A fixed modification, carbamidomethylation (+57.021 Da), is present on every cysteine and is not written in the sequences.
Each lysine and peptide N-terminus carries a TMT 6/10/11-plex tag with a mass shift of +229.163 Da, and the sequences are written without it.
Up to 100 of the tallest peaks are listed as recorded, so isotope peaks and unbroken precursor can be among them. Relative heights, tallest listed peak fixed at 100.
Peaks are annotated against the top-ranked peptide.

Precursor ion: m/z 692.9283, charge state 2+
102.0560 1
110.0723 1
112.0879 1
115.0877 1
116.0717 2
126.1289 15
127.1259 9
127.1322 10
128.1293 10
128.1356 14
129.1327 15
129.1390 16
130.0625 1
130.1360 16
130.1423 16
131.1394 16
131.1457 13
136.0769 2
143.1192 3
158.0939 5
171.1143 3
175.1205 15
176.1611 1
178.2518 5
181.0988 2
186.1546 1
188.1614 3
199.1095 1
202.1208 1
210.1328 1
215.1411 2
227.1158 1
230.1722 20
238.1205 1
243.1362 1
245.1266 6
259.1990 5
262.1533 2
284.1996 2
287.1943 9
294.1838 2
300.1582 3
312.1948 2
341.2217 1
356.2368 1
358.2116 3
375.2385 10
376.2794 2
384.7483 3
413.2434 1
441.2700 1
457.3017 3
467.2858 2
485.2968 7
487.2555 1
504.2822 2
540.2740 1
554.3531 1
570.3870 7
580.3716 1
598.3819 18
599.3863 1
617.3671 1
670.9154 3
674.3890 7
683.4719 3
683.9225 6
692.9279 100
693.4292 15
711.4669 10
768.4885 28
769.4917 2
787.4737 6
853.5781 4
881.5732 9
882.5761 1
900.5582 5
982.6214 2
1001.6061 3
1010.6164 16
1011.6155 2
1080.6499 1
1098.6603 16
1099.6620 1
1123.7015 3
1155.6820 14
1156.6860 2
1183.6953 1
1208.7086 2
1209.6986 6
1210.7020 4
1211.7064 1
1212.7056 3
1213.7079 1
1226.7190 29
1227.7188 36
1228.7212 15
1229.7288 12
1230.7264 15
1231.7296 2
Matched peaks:
175.1205	y1
262.1533	y2
375.2385	y3
504.2822	y4
617.3671	y5
674.3890	y6
787.4737	y7
900.5582	y8
1001.6061	y9
1098.6603	y10
287.1943	b1
485.2968	b3
598.3819	b4
711.4669	b5
768.4885	b6
881.5732	b7
1010.6164	b8
1123.7015	b9
158.0939	y1-NH3
245.1266	y2-NH3
358.2116	y3-NH3
487.2555	y4-NH3
1080.6499	y10-H2O
467.2858	b3-H2O
580.3716	b4-H2O
259.1990	a1
457.3017	a3
570.3870	a4
683.4719	a5
853.5781	a7
982.6214	a8
683.9225	p-H2O^2+
692.9279	p^2+
143.1192	int IG-CO
171.1143	int IG
181.0988	int PT-H2O
199.1095	int PT
215.1411	int TL
243.1362	int IE
284.1996	int LIG
294.1838	int PTL-H2O
300.1582	int GIE
312.1948	int PTL
413.2434	int IGIE
102.0560	immonium E
112.0879	immonium R-NH3
230.1722	intact tag
126.1289	tag reporter
127.1259	tag reporter
127.1322	tag reporter
128.1293	tag reporter
128.1356	tag reporter
129.1327	tag reporter
129.1390	tag reporter
130.1360	tag reporter
130.1423	tag reporter
131.1394	tag reporter
131.1457	tag reporter
599.3863	b4 iso1
693.4292	p^2+ iso1
769.4917	b6 iso1
882.5761	b7 iso1
1011.6155	b8 iso1
1099.6620	y10 iso1
Top hit: GPTLIGIELSR
Probability: 0.99
Alternative assignments: none
Chemical formula: C59[13C]4H110N15[15N]O18 | Monoisotopic mass: 1383.8289 Da | Precursor error: +9.5 ppm | Matched intensity: 75% | Bonds covered: 10 of 10 | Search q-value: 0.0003 | From protein: L-threonine dehydratase (ilvA, B8FYH6) | Taxon: Desulfitobacterium hafniense

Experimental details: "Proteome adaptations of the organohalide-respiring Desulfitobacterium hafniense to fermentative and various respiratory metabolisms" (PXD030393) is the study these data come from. Organism(s): Desulfitobacterium hafniense DCB-2. Recorded for this sample: strain: DCB-2; material: cells; extract: OFF-Gel peptide fraction; fraction: 05. Proteins were cut into peptides with trypsin. Spectra were acquired by HCD fragmentation; the instrument was Orbitrap Fusion Lumos.